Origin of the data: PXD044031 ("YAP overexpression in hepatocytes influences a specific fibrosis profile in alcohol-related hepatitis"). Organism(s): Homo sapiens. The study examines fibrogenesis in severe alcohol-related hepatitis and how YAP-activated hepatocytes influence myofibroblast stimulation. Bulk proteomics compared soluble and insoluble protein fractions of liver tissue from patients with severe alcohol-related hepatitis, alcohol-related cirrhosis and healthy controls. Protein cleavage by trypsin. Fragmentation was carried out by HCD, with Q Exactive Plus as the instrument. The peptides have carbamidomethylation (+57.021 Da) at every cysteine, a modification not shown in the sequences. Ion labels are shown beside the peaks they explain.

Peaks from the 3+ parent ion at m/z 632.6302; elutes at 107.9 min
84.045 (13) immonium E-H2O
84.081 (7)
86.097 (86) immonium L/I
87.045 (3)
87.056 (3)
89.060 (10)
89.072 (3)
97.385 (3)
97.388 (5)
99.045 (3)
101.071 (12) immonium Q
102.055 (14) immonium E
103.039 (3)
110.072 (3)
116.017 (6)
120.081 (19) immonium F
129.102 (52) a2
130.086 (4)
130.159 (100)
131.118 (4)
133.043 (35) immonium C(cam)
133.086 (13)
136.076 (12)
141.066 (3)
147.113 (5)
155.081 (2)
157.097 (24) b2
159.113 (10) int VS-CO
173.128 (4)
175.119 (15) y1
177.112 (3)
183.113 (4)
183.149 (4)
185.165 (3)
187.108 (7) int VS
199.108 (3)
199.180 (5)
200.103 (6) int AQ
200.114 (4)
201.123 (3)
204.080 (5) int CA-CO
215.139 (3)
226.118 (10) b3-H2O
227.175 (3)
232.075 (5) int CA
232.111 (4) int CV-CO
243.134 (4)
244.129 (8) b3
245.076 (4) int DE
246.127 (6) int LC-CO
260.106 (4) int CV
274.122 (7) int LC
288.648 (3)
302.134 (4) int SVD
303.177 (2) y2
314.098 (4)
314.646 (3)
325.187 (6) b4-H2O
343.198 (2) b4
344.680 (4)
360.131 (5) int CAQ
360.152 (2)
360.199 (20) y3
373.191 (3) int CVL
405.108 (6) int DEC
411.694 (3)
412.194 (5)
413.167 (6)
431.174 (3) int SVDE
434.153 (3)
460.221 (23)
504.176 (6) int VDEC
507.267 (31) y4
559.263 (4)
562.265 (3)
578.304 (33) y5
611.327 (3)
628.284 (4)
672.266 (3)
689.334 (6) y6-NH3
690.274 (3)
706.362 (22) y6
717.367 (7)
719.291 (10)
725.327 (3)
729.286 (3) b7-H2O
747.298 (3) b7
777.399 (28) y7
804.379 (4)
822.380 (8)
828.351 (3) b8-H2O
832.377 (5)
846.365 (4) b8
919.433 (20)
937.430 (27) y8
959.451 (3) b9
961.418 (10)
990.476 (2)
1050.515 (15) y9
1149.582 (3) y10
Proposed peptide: GVSVDECVLCAQAFGQR 0.99
Elemental formula: C78H126N24O27S2; Monoisotopic mass: 1894.8666 Da; Precursor error: +1.2 ppm; Share of listed intensity explained: 61%; Cleavages seen: 13 of 16; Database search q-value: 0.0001; Taxon: Homo sapiens; Observed mass: 1894.869 Da; Residues whose order the peaks leave open: G1-V2, D5-C7